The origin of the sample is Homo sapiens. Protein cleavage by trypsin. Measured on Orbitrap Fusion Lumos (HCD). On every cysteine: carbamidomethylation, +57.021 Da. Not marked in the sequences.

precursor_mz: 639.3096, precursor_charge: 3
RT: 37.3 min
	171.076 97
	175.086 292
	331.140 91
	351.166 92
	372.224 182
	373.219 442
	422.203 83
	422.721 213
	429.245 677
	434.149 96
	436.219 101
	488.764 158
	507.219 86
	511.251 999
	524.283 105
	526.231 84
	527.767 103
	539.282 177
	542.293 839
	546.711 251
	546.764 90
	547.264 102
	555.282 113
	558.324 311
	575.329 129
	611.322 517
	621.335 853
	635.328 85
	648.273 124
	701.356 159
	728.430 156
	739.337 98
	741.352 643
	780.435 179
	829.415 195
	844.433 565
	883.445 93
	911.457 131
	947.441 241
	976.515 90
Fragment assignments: y6 (558.32), y8 (728.43), b7 (648.27)
Likeliest peptide: GHP(ox)GP(ox)P(ox)GP(ox)P(ox)GEQGLP(ox)GLAGK [0.35]
Precursor neutral mass: 1914.907 Da